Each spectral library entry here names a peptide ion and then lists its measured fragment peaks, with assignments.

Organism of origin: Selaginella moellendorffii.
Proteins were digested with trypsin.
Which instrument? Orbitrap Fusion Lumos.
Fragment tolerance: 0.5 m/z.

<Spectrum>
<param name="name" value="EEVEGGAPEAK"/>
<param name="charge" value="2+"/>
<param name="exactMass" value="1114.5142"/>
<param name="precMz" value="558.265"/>
<masses>312.3 340.2 426.0 429.5 444.3 445.3 469.4 472.9 506.0 509.3 513.1 515.4 523.0 524.6 525.6 526.6 527.6 530.3 535.0 537.1 538.1 538.9 540.0 540.8 542.2 543.6 544.5 546.0 546.8 547.7 548.7 549.6 551.5 552.4 572.4 573.7 583.5 609.5 621.1 627.8 628.5 629.4 630.5 637.6 653.2 654.3 655.4 672.6 679.7 690.3 691.0 692.0 699.6 722.6 727.7 749.8 755.1 758.5 759.5 773.2 812.6 857.7 858.7 929.7</masses>
<heights>0.04 0.10 0.04 0.06 0.30 0.09 0.09 0.04 0.04 0.04 0.07 0.05 0.07 0.04 0.04 1.00 0.05 0.04 0.05 0.13 0.03 0.08 0.10 0.09 0.08 0.06 0.04 0.19 0.05 0.05 0.12 0.26 0.15 0.17 0.11 0.06 0.11 0.03 0.05 0.03 0.04 0.35 0.10 0.04 0.06 0.21 0.04 0.03 0.16 0.16 0.09 0.07 0.08 0.04 0.30 0.03 0.04 0.20 0.10 0.03 0.09 0.11 0.03 0.03</heights>
<label>"" "b3-H2O" "" "" "y4" "y4 iso1" "b4-H2O" "" "" "" "" "y5" "" "" "" "" "" "" "" "" "" "" "" "" "" "" "" "" "" "" "" "precursor-H2O^2" "" "" "y6" "" "" "" "" "" "" "y7" "y7 iso1" "" "" "b7-H2O" "b7-H2O iso1" "" "" "" "" "" "" "" "" "" "" "y8" "y8 iso1" "" "" "" "" ""</label>
</Spectrum>
Confidence in the match: 99%

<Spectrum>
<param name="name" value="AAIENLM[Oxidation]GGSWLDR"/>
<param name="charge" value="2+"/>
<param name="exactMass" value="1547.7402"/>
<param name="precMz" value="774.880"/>
<masses>589.5 595.5 636.6 647.7 659.6 668.7 672.8 674.2 675.6 676.5 689.7 703.9 704.5 713.4 714.4 715.4 718.2 723.2 730.3 731.7 732.6 733.8 734.8 737.1 738.8 741.7 742.9 743.6 744.7 748.2 749.1 752.7 753.8 754.8 756.6 757.8 759.7 760.9 761.9 762.6 763.4 765.4 766.2 790.6 791.6 838.2 851.3 896.6 902.6 904.5 935.3 937.6 938.6 952.5 960.5 975.5 976.4 1050.8 1062.9 1125.8 1164.8 1188.8 1335.9 1375.0</masses>
<heights>0.03 0.03 0.05 0.03 0.03 1.00 0.04 0.08 0.03 0.03 0.03 0.05 0.04 0.08 0.04 0.03 0.06 0.03 0.03 0.03 0.04 0.06 0.07 0.04 0.03 0.03 0.13 0.04 0.04 0.05 0.05 0.03 0.04 0.04 0.12 0.11 0.10 0.06 0.05 0.04 0.09 0.13 0.15 0.12 0.05 0.03 0.04 0.03 0.04 0.03 0.03 0.16 0.05 0.03 0.04 0.07 0.03 0.04 0.04 0.03 0.08 0.04 0.07 0.04</heights>
<label>"y4" "b6-NH3" "" "" "y5-NH3" "" "" "" "" "y5" "" "" "" "" "" "" "" "" "" "" "" "" "" "" "" "" "" "" "" "" "" "" "" "" "" "" "b7" "" "" "" "" "" "precursor-H2O^2" "y7" "y7 iso1" "" "" "" "" "" "" "y8" "y8 iso1" "" "" "" "" "y9" "" "" "y10" "" "" "b13"</label>
</Spectrum>
Confidence in the match: 99%

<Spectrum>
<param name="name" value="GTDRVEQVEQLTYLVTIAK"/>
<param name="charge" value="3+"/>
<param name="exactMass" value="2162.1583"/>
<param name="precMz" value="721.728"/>
<masses>430.4 432.3 531.5 563.3 572.1 614.7 616.0 619.9 622.5 628.6 630.0 631.1 638.2 644.6 646.8 658.5 664.8 670.3 671.6 679.2 680.2 681.3 686.5 689.9 700.8 702.8 703.6 704.5 706.2 707.2 708.2 709.4 710.3 711.6 712.7 713.6 751.5 753.4 760.6 786.6 798.2 807.7 808.7 809.9 817.1 817.8 853.1 857.7 866.8 885.8 907.8 908.9 909.8 917.4 923.5 932.5 933.4 943.9 944.8 965.1 1000.6 1014.7 1021.8 1149.9</masses>
<heights>0.15 0.35 0.34 0.25 0.81 0.16 0.43 0.17 0.58 0.67 0.36 0.17 0.15 0.53 0.27 0.17 0.22 0.44 0.19 1.00 0.15 0.25 0.28 0.30 0.26 0.17 0.62 0.24 0.17 0.28 0.19 0.50 0.30 0.40 0.93 0.21 0.35 0.21 0.17 0.17 0.22 0.53 0.40 0.15 0.37 0.19 0.25 0.41 0.92 0.17 0.20 0.70 0.39 0.35 0.22 0.15 0.43 0.53 0.24 0.19 0.35 0.18 0.24 0.16</heights>
<label>"b4" "y4" "y5" "" "b10^2" "" "" "" "" "b11^2" "" "" "" "y6" "" "b6" "" "" "" "b12^2" "" "" "" "" "" "" "" "" "" "" "" "" "" "" "" "" "" "" "b13^2" "b7" "" "y7" "" "" "b14^2" "" "" "" "b15^2" "" "" "y8" "y8 iso1" "b16^2" "" "" "" "" "" "" "" "b9" "y9" "y10"</label>
</Spectrum>
Confidence in the match: 99%